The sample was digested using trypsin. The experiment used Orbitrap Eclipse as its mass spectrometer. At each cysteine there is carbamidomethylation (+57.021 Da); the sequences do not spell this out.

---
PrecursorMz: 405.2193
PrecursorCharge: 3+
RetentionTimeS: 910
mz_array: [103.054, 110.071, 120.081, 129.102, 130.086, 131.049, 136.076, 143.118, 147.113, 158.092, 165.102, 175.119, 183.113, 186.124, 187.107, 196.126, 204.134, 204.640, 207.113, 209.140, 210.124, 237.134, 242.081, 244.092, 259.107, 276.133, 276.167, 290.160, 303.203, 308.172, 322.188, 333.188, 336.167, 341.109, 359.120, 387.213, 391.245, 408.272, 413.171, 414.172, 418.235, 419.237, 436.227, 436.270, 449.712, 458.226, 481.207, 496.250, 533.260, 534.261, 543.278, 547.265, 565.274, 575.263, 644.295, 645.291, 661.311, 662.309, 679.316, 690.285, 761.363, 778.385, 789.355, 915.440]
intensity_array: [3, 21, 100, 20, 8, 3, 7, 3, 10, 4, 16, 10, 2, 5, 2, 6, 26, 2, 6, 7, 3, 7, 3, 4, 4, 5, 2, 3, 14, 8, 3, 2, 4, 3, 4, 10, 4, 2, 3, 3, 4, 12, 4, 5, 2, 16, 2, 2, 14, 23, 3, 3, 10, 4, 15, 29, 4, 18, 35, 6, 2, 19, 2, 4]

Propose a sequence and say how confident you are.
KAVHVNENFR
Confidence: near certain, 99%

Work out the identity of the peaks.
imm. H (110.071), imm. F (120.081), y1-NH3 (158.092), y1 (175.119), b2-NH3 (183.113), int(VH-CO) (209.140), b4-NH3^2 (210.124), int(VH) (237.134), int(NE) (244.092), int(AVH) (308.172), y2 (322.188), a4 (408.272), b4-NH3 (419.237), y3 (436.227), b4 (436.270), y7-NH3^2 (449.712), y7^2 (458.226), y9^2 (543.278), y4-H2O (547.265), y4 (565.274), y5-H2O (661.311), y5 (679.316), y6-NH3 (761.363), y6 (778.385), y7 (915.440)

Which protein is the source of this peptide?
Thylakoid lumenal protein TL20.3, chloroplastic (KIW84_025236, A0A9D4YLC0, Pisum sativum), residues 99 to 108.